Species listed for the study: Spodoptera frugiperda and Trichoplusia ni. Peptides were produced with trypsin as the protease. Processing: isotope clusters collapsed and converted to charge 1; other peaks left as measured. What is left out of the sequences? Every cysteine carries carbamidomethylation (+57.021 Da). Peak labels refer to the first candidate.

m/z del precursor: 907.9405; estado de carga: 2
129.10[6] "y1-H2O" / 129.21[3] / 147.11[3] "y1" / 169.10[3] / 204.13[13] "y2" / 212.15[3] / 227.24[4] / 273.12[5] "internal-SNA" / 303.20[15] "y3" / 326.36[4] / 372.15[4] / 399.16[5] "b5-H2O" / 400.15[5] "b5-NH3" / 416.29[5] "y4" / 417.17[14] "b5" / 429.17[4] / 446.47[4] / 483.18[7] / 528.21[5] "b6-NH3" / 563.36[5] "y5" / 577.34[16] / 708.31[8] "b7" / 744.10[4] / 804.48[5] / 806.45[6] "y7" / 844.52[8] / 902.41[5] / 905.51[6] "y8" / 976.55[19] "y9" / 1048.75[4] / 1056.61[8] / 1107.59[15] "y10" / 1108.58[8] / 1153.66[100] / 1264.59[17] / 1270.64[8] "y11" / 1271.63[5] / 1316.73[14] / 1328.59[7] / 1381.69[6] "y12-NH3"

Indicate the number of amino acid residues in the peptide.
Length: 17 residues.

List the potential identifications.
SGSNAQYMAVDQFLVGK
P(correct): 99%

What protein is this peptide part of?
Uncharacterized protein LOC113492085 (LOC113492085, A0A7E5VA75, Trichoplusia ni), residues 103 to 119.